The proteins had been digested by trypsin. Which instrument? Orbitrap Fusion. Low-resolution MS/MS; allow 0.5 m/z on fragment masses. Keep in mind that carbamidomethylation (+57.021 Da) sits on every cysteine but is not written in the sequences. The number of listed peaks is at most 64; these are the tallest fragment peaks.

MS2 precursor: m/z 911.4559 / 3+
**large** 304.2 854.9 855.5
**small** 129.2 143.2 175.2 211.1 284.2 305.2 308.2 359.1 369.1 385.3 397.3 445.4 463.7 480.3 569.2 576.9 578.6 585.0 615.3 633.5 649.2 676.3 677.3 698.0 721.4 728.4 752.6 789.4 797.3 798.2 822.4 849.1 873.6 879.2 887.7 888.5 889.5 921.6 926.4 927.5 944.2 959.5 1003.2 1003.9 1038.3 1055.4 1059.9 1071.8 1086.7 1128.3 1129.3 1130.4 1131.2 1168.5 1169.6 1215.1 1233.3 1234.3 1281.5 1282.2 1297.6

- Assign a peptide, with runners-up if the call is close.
  GLPPLHIYWMNIELEHIEQDER
Conf.: 0.99

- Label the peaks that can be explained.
  a(2) (143.2) | y(1) (175.2) | y(2) (304.2) | b(6)++ (308.2) | y(7)++ (463.7) | b(6) (615.3) | y(5) (676.3) | y(5) 13C (677.3) | b(7) (728.4) | y(6) (789.4) | y(20)+++ (854.9) | b(8)-H2O (873.6) | y(14)++ (921.6) | y(7) (926.4) | y(7) 13C (927.5) | y(15)++ (1003.2) | y(8) (1055.4) | y(17)++ (1128.3) | y(9) (1168.5) | y(9) 13C (1169.6) | b(20)++ (1215.1) | y(19)++ (1233.3) | y(20)++ (1281.5) | y(10) (1297.6)

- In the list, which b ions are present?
  b6, b7 and b20.

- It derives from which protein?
  Neural cell adhesion molecule L1-like protein (CHL1, O00533), residues 158 to 179.